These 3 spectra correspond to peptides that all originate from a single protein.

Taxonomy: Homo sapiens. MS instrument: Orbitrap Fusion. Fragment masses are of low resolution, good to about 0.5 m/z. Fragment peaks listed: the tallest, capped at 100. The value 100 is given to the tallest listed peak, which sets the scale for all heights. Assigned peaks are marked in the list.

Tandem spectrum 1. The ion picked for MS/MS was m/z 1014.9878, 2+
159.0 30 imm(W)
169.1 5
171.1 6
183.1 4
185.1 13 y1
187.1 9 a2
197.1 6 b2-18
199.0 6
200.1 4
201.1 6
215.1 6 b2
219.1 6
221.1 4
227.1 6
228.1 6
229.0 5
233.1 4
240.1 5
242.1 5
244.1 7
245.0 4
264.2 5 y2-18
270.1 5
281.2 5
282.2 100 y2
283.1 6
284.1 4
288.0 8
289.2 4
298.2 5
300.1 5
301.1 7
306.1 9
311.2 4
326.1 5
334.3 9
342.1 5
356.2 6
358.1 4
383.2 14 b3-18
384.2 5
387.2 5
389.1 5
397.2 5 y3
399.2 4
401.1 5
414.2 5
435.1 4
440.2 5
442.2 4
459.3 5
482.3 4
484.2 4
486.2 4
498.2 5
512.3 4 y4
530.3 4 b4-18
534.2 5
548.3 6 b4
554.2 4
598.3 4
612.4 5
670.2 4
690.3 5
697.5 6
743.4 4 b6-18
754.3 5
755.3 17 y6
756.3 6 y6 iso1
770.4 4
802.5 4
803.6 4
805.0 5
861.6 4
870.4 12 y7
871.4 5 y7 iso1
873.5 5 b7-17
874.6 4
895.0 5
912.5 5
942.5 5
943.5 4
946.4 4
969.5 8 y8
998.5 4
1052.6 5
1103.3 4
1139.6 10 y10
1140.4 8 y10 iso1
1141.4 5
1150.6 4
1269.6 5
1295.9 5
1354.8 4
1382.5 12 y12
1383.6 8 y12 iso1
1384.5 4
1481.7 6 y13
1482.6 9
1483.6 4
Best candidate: LTWFVNEGLVDGWDDPR(+10.01) - very high

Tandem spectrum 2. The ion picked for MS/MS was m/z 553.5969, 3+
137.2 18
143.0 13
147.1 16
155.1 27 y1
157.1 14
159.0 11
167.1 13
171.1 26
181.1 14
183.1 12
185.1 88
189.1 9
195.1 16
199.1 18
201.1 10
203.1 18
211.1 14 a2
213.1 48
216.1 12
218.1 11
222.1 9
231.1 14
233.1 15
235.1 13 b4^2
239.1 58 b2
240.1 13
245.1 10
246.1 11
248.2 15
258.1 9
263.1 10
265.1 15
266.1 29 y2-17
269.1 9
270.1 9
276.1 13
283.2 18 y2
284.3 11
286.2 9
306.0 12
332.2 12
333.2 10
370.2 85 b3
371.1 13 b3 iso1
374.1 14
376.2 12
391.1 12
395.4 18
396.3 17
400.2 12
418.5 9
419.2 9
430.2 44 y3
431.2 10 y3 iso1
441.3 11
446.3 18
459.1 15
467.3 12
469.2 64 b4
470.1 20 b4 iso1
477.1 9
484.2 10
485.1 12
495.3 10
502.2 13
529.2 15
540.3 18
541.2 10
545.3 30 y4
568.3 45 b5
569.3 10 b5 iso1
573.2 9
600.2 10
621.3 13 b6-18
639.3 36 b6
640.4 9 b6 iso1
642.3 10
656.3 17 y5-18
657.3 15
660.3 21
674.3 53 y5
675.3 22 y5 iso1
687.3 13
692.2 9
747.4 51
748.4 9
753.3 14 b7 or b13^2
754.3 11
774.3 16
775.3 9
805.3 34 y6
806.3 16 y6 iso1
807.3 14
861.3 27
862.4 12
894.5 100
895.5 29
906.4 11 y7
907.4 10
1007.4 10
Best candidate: THMVVANTMEDFQK(+8.01) - very high

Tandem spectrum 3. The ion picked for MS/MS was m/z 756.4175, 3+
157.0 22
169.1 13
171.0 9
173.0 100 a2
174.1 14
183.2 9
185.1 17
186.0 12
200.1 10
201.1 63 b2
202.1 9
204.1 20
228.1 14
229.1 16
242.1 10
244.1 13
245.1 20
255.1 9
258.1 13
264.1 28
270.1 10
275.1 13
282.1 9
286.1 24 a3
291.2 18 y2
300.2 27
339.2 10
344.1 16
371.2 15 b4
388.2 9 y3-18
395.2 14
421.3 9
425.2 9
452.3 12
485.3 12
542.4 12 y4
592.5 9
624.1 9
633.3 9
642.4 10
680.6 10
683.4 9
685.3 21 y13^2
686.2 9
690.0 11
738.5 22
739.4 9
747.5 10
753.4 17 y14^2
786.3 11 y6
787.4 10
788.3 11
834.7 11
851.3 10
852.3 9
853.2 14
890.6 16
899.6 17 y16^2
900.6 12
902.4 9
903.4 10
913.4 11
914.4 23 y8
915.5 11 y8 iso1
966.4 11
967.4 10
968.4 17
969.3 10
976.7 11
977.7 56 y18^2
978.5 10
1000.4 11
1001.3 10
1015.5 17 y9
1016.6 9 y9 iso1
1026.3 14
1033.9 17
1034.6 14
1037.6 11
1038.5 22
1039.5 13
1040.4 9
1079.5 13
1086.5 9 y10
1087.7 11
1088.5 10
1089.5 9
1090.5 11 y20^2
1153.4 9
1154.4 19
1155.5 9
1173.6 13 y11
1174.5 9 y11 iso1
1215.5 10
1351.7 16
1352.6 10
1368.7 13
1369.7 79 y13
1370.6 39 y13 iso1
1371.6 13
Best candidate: SLIGVEYK(+8.01)PVSATGAEDK(+8.01)DK(+8.01)K(+8.01) - very high

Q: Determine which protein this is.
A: Bifunctional glutamate/proline--tRNA ligase (EPRS1, P07814).